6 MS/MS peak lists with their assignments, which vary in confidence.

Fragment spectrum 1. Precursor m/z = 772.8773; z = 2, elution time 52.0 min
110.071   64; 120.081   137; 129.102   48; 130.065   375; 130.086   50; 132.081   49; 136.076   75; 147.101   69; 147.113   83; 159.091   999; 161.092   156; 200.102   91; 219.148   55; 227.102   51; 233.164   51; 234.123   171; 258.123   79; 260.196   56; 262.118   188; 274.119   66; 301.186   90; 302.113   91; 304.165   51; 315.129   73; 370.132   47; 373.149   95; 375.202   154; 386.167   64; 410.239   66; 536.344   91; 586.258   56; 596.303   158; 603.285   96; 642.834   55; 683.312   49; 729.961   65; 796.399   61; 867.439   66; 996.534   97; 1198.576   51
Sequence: NFINNPLAQADWAA, strong
Species: Homo sapiens; Measured neutral mass: 1543.740 Da
Explained peaks: 120.081: imm. F | 159.091: imm. W | 161.092: y2 | 200.102: int. AQ | 234.123: a2 | 258.123: int. WA | 262.118: b2 | 274.119: int. DW-CO | 302.113: int. DW | 315.129: int. QAD | 373.149: int. ADW | 375.202: b3 | 386.167: int. AQAD | 410.239: int. PLAQ | 586.258: b5-NH3 | 596.303: int. PLAQAD | 603.285: b5 | 683.312: b6-NH3 | 796.399: b7-NH3 | 867.439: b8-NH3 | 1198.576: b11

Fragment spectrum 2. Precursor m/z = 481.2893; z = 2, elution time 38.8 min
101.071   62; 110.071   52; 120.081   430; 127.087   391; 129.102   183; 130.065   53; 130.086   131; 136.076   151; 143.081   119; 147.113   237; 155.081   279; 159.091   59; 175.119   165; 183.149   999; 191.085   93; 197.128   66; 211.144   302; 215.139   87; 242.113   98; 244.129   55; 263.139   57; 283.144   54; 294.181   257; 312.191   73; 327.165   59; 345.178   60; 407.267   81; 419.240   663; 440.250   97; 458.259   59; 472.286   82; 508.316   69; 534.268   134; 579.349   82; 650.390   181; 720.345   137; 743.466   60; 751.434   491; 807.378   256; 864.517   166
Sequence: PLTAATLFK, very strong
Species: Homo sapiens; Measured neutral mass: 960.564 Da
Explained peaks: 120.081: imm. F | 129.102: y1-H2O | 130.086: y1-NH3 | 143.081: int. AA | 147.113: y1 | 183.149: a2 | 197.128: int. LT-H2O | 211.144: b2 | 215.139: int. LT | 244.129: int. TAA | 294.181: y2 | 312.191: b3 | 345.178: int. TAAT | 407.267: y3 | 472.286: p-H2O^2+ | 508.316: y4 | 579.349: y5 | 650.390: y6 | 751.434: y7 | 864.517: y8

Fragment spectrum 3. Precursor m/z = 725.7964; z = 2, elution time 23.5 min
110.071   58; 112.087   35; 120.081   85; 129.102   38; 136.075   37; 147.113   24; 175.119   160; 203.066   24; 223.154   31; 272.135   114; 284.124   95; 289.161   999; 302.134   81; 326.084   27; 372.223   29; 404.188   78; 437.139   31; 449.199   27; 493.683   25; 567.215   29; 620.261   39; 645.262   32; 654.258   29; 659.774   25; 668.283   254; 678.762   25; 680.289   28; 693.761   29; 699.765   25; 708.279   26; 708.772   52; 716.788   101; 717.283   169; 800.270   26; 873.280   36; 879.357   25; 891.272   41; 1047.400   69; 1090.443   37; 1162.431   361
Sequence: DSVFLSC[Carbamidomethyl]SEDNR, carrying a sodium ion in place of a proton (+21.982 Da) at an undetermined site, strong
Species: Homo sapiens; Measured neutral mass: 1449.578 Da
Explained peaks: 112.087: imm. R-NH3 | 120.081: imm. F | 175.119: y1 | 203.066: b2 | 272.135: y2-NH3 | 284.124: b3-H2O | 289.161: y2 | 302.134: b3 | 404.188: y3 | 449.199: b4 | 659.774: y11-NH3^2+ | 668.283: y11^2+ | 716.788: p-H2O^2+ | 717.283: p-NH3^2+ | 1047.400: b9 | 1162.431: b10

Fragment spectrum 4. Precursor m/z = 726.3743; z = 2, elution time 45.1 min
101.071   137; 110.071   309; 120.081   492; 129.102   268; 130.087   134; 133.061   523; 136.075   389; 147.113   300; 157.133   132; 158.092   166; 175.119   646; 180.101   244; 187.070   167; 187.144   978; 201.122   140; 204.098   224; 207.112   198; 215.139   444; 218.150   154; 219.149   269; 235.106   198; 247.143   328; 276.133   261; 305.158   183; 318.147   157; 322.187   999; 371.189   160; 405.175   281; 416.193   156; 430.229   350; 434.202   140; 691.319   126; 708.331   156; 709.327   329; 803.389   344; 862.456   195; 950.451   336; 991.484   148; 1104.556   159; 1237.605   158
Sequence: TISSLFGGGTTPDAK, strong
Species: Homo sapiens; Measured neutral mass: 1450.734 Da
Explained peaks: 120.081: imm. F | 129.102: y1-H2O | 130.087: y1-NH3 | 147.113: y1 | 187.144: a2 | 201.122: y2-NH3 | 215.139: b2 | 218.150: y2 | 371.189: b4-H2O | 430.229: y4 | 803.389: y9 | 950.451: y10 | 1237.605: y13

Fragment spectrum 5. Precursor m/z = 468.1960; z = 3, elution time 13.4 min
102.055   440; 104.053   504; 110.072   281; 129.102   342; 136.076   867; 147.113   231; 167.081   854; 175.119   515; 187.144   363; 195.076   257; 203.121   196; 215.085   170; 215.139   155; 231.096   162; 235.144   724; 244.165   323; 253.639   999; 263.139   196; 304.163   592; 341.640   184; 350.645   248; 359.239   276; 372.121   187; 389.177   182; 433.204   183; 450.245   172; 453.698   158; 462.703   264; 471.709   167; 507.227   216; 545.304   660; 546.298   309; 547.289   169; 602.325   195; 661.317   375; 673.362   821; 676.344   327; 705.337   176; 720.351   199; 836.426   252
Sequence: EMEAELEDERK, carrying an aluminium ion in place of three protons (+23.958 Da) at an undetermined site, moderate
Measured neutral mass: 1401.566 Da
Explained peaks: 102.055: a1 | 104.053: imm. M | 129.102: y1-H2O | 147.113: y1 | 341.640: y5-H2O^2+ | 350.645: y5^2+ | 372.121: b3-H2O | 462.703: y7-H2O^2+ | 471.709: y7^2+ | 507.227: y8^2+

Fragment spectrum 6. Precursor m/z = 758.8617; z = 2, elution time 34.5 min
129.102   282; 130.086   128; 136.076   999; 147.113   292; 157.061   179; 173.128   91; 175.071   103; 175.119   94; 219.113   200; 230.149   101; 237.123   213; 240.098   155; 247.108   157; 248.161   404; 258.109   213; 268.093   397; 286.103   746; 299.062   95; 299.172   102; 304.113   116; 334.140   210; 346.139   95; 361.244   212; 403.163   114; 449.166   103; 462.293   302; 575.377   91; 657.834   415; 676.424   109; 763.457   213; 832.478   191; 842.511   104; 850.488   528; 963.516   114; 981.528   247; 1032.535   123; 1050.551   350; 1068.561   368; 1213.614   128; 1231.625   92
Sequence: DSTYS[Dehydrated]MSSTLTLTK, very weak / DST[Dehydrated]YSMSSTLTLTK, very weak / D[Dehydrated]STYSMSSTLTLTK, very weak / DS[Dehydrated]TYSMSSTLTLTK, very weak
The fragments leave the site open.
Measured neutral mass: 1515.709 Da
Explained peaks (best match): 129.102: y1-H2O | 130.086: y1-NH3 | 136.076: imm. Y | 147.113: y1 | 175.071: a2 | 230.149: y2-H2O | 248.161: y2 | 286.103: b3-H2O | 304.113: b3 | 334.140: int. TYS[Dehydrated] | 361.244: y3 | 449.166: b4-H2O | 462.293: y4 | 575.377: y5 | 657.834: y12^2+ | 676.424: y6 | 763.457: y7 | 832.478: y8-H2O | 850.488: y8 | 963.516: y9-H2O | 981.528: y9 | 1032.535: y10-H2O | 1050.551: y10 | 1213.614: y11

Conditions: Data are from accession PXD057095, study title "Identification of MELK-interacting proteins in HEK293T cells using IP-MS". organism=Homo sapiens. Experimental condition: strain: HEK293T; material: cell lysate; extract: anti-FLAG immunoprecipitate, 3×FLAG peptide eluate; time: 48 h after transfection. The protease used was trypsin. Data were collected with HCD fragmentation on Q Exactive HF.